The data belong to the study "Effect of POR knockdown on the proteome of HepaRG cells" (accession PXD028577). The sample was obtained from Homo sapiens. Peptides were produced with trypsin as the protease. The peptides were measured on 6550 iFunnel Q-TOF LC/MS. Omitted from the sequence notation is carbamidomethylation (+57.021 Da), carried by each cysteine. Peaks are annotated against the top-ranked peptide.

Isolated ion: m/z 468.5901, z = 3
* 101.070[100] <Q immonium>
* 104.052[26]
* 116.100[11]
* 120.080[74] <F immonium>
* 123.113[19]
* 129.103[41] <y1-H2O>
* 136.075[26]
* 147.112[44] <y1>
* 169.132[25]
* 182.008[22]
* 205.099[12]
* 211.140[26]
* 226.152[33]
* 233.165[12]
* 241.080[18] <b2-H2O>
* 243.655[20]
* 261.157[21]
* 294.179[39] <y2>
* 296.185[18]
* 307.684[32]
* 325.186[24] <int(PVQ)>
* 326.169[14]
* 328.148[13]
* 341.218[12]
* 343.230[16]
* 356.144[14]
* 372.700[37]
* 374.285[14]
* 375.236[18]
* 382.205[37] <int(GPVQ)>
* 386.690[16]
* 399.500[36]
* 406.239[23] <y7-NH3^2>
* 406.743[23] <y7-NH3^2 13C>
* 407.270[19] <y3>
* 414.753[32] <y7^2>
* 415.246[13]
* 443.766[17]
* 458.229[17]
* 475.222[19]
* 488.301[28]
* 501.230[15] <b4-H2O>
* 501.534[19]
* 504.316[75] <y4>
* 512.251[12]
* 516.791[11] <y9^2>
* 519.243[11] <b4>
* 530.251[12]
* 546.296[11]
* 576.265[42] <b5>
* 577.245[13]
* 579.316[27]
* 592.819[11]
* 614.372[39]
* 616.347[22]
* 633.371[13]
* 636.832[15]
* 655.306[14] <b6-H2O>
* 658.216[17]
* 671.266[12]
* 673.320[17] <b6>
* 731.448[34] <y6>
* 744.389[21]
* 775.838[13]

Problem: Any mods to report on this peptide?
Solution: No modifications to list.

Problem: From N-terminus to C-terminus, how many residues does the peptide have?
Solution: 12 residues.

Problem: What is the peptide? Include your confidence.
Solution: EEIFGPVQPLFK - 0.99

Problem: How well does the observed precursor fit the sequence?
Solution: Calc. m/z 468.5905, error -0.8 ppm.